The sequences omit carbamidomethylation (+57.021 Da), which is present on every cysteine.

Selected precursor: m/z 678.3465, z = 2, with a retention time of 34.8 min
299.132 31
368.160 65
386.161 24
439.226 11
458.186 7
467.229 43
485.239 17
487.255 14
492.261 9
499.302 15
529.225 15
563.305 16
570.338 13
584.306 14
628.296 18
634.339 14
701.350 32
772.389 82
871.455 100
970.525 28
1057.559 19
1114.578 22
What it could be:
#1 [+27.9949]-NVGSVVAVDQDPK | 0.90
Modified residues: formylation on the N-terminus; Chemical formula: C57H94N16O22; Theoretical neutral mass: 1354.6729 Da; Share of listed intensity explained: 77%; Cleavages seen: 7 of 12; Order not fixed by the main ion series: N1-V2, V8-D9, Q10-K13
Assigned peaks: b3 = 299.132 | b4-H2O = 368.160 | b5-H2O = 467.229 | b5 = 485.239 | y4 = 487.255 | b6 = 584.306 | y6 = 701.350 | y7 = 772.389 | y8 = 871.455 | y9 = 970.525 | y10 = 1057.559 | y11 = 1114.578

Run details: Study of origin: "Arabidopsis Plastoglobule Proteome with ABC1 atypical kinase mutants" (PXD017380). Sample: Arabidopsis thaliana. Sample conditions: strain: Col-0; time: 2.5 weeks growth; medium: soil, 16 hour photoperiod. Digestion protease: trypsin. Instrument | Q Exactive.